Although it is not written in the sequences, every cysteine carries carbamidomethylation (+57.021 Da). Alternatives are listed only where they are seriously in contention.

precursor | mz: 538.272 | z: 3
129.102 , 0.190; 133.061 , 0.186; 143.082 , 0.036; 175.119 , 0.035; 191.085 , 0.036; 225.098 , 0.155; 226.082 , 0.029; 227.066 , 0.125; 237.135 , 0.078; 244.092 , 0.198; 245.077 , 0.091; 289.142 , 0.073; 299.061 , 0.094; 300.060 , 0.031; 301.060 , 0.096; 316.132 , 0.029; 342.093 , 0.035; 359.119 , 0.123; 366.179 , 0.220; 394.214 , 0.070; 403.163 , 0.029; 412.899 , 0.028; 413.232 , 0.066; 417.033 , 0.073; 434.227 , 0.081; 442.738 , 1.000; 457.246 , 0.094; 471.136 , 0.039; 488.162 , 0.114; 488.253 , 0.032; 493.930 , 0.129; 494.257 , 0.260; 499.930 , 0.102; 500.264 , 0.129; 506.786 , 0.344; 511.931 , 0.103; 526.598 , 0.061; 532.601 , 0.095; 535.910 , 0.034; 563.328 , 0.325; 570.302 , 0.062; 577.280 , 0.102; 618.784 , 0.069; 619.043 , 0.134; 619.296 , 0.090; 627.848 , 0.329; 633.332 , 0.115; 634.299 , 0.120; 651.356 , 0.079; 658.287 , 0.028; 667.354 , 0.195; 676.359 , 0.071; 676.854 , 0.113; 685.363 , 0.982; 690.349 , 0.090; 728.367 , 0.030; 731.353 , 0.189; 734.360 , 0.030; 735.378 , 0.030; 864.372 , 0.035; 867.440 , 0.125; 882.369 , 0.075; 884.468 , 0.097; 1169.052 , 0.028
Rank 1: DQDELKPGPTNRSR
Probability: 99%
Not ruled out: none
Mods: none
Calculated mass: 1611.7965 Da
Matched intensity: 57%
Species: Homo sapiens
Measured neutral mass: 1611.794 Da
Fragment ions:
129.102 , 0.190 unknown; 133.061 , 0.186 unknown; 143.082 , 0.036 unknown; 175.119 , 0.035 y(1)+; 191.085 , 0.036 unknown; 225.098 , 0.155 unknown; 226.082 , 0.029 b(2)-H2O+; 227.066 , 0.125 b(2)-NH3+; 237.135 , 0.078 unknown; 244.092 , 0.198 b(2)+; 245.077 , 0.091 int(DE); 289.142 , 0.073 unknown; 299.061 , 0.094 unknown; 300.060 , 0.031 unknown; 301.060 , 0.096 unknown; 316.132 , 0.029 unknown; 342.093 , 0.035 b(3)-NH3+; 359.119 , 0.123 b(3)+; 366.179 , 0.220 unknown; 394.214 , 0.070 y(7)++; 403.163 , 0.029 unknown; 412.899 , 0.028 unknown; 413.232 , 0.066 unknown; 417.033 , 0.073 unknown; 434.227 , 0.081 y(8)-NH3++; 442.738 , 1.000 y(8)++; 457.246 , 0.094 y(12)+++; 471.136 , 0.039 b(4)-NH3+; 488.162 , 0.114 b(4)+; 488.253 , 0.032 unknown; 493.930 , 0.129 unknown; 494.257 , 0.260 unknown; 499.930 , 0.102 y(13)+++; 500.264 , 0.129 y(13)+++ isotope; 506.786 , 0.344 y(9)++; 511.931 , 0.103 unknown; 526.598 , 0.061 unknown; 532.601 , 0.095 precursor-NH3+++; 535.910 , 0.034 unknown; 563.328 , 0.325 y(10)++; 570.302 , 0.062 unknown; 577.280 , 0.102 unknown; 618.784 , 0.069 unknown; 619.043 , 0.134 unknown; 619.296 , 0.090 unknown; 627.848 , 0.329 y(11)++; 633.332 , 0.115 unknown; 634.299 , 0.120 unknown; 651.356 , 0.079 unknown; 658.287 , 0.028 unknown; 667.354 , 0.195 unknown; 676.359 , 0.071 y(12)-H2O++; 676.854 , 0.113 y(12)-NH3++; 685.363 , 0.982 y(12)++; 690.349 , 0.090 unknown; 728.367 , 0.030 unknown; 731.353 , 0.189 unknown; 734.360 , 0.030 unknown; 735.378 , 0.030 unknown; 864.372 , 0.035 unknown; 867.440 , 0.125 y(8)-NH3+; 882.369 , 0.075 unknown; 884.468 , 0.097 y(8)+; 1169.052 , 0.028 unknown

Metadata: Species: Homo sapiens. The sample: strain: U2OS; treatment: untreated; time: 0 h; extract: His10-SUMO-2 conjugate purification (denaturing). Proteolysis was carried out with trypsin. Precursor fragmentation: HCD.